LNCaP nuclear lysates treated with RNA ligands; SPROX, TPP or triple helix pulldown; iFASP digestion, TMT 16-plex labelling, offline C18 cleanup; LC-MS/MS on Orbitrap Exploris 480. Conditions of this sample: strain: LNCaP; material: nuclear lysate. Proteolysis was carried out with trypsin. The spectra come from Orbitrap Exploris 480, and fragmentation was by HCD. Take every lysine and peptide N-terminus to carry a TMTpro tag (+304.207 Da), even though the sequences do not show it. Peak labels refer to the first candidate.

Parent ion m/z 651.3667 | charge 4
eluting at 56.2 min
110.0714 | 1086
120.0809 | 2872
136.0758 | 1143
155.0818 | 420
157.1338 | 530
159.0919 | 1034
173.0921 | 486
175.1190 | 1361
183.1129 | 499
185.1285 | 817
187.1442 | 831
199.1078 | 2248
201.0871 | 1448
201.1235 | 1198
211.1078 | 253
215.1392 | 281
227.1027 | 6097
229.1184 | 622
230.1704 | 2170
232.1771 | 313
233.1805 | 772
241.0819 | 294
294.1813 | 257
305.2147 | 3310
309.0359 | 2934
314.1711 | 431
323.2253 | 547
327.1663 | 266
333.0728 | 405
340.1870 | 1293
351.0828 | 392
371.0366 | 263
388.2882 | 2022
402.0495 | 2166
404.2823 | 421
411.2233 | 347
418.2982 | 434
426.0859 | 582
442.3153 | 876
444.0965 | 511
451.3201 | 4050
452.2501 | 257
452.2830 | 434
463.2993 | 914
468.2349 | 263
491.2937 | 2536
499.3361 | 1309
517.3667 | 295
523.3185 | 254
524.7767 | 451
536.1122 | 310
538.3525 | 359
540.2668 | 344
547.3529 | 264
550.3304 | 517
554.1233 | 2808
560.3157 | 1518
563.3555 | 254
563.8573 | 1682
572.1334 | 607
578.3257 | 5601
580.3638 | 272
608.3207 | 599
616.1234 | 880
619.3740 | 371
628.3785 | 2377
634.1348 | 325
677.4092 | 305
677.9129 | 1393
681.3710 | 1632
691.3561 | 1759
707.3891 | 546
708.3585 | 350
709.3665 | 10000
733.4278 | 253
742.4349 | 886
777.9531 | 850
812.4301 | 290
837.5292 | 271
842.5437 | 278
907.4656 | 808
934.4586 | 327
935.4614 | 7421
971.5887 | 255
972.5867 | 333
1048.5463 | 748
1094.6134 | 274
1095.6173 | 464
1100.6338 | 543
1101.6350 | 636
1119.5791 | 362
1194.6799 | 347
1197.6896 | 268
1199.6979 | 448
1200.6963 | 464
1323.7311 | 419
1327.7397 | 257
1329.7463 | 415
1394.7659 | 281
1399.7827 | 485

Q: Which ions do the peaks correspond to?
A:
451.32  y1 +K
442.32  y2++ +K
499.34  y3++ +N
563.86  y4++ +E
628.38  y5++ +E
677.91  y6++ +V
742.43  y7++ +E
777.95  y8++ +A
491.29  b1 +W
578.33  b2 +S
709.37  b3 +M
935.46  b5 +PE
1048.55  b6 +L
1119.58  b7 +A
619.37  y5-H2O++
733.43  y7-H2O++
560.32  b2-H2O
691.36  b3-H2O
463.30  a1
550.33  a2
681.37  a3
907.47  a5
157.13  internal LA-CO
173.09  internal AE-CO
185.13  internal LA
199.11  internal PE-CO
201.09  internal AE
201.12  internal EV-CO
211.11  internal EV-H2O
227.10  internal PE
229.12  internal EV
314.17  internal ELA
340.19  internal PEL
411.22  internal PELA
540.27  internal PELAE
547.35  internal NK
159.09  imm W
305.21  cleaved tag

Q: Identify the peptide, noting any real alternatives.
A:
  WSMPELAEVEENKK | 99%

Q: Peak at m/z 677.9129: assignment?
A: m/z 677.9129 represents y6++, namely the last 6 residues (VEENKK), charge 2+.